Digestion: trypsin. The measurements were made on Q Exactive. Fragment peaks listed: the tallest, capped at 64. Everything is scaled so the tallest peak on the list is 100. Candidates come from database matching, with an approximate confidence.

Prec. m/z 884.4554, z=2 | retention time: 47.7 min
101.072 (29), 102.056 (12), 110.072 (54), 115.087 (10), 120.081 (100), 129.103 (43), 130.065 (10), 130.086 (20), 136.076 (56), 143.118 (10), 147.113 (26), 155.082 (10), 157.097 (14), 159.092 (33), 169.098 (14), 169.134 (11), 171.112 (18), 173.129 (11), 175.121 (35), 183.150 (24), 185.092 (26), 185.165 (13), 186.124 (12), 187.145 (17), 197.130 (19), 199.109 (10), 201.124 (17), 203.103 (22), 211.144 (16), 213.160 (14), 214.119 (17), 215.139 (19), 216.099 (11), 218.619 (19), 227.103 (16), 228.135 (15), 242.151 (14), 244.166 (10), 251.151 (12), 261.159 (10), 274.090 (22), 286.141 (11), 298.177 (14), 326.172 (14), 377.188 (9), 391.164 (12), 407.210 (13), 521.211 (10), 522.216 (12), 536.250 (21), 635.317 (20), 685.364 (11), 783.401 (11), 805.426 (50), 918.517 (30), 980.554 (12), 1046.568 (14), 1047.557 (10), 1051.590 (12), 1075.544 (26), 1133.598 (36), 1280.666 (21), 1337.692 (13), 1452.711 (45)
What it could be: {"TTIN[+0.9840]GFSQLGLVEMTR": "high"}
Molecular formula: C76H126N20O26S
Calculated monoisotopic mass: 1766.8873 Da
Bonds covered: 11 of 15
Order not shown by the fragments: F6-S7, G10-L11, M14-T15
Assigned peaks: 101.072 [imm Q]; 102.056 [imm E]; 120.081 [imm F]; 175.121 [y1]; 185.092 [b2-18]; 203.103 [b2]; 286.141 [int(IN[+0.9840]G)]; 298.177 [b3-18]; 407.210 [y3]; 536.250 [y4]; 635.317 [y5]; 783.401 [y14^2+]; 805.426 [y7]; 918.517 [y8]; 1046.568 [y9]; 1133.598 [b11]; 1280.666 [y11]; 1337.692 [y12]; 1452.711 [y13]